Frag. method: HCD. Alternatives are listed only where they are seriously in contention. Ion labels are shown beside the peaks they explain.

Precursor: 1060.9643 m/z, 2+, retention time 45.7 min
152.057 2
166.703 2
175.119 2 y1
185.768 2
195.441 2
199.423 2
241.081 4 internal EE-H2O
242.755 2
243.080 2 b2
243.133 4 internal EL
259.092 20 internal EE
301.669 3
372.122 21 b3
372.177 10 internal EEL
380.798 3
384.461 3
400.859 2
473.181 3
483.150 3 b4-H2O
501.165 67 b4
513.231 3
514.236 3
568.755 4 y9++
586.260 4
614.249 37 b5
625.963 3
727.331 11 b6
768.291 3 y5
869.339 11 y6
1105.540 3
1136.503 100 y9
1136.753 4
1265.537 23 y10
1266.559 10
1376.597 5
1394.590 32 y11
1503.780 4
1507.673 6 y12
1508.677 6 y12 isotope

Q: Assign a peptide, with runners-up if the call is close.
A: (pyro)-QMEELIEEPGLTC(cam)C(cam)IC(cam)R, secure, 99%

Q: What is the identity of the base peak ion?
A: Identity of m/z 1136.503: y9 - the last 9 residues (PGLTCCICR), charge 1+.

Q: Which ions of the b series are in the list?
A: b2, b3, b4, b5 and b6.

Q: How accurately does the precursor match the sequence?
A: Calculated m/z: 1060.9596; error: +4.4 ppm.

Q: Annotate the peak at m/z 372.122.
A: The peak at m/z 372.122 belongs to b3, i.e. the first 3 residues (QME), charge 1+.